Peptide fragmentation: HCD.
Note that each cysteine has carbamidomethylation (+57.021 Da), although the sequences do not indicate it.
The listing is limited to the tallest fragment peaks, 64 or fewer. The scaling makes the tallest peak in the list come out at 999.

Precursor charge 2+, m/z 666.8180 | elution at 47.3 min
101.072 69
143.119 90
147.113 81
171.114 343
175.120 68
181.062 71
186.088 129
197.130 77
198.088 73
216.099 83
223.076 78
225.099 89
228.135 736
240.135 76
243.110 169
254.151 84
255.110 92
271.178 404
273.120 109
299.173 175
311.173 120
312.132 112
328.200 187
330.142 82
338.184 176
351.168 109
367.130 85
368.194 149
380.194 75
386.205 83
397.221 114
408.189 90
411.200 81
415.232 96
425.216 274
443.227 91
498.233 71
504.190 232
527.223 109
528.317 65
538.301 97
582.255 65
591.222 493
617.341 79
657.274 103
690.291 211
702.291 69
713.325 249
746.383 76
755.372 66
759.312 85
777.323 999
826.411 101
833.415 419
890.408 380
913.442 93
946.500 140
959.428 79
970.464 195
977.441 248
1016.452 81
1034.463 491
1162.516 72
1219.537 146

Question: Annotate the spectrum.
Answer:
y2: 223.076
y4: 367.130
y5: 504.190
y6: 591.222
y7: 690.291
y8: 777.323
y9: 890.408
y10: 977.441
y11: 1034.463
y13: 1162.516
y14: 1219.537
b2: 171.114
b3: 228.135
b4: 299.173
b6: 443.227
y3-CH4SO: 216.099
y6-CH4SO: 527.223
y8-CH4SO: 713.325
y8-H2O: 759.312
y9-CH4SO: 826.411
y10-CH4SO: 913.442
y10-H2O: 959.428
y11-CH4SO: 970.464
y11-H2O: 1016.452
b5-H2O: 338.184
b6-H2O: 425.216
b7-H2O: 538.301
a2: 143.119
a4: 271.178
a6: 415.232
int(GGA): 186.088
int(SH): 225.099
int(GGAG): 243.110
int(GAGS): 273.120
int(SHS): 312.132
int(SVSH): 411.200

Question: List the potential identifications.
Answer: LGGAGSISVSHSGM[+15.9949]G
Confidence in the match: confident
Next best: none found

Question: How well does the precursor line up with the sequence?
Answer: That is an error of +5.6 ppm, since the calculated m/z is 666.8143.

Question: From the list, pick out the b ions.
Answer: b2, b3, b4 and b6.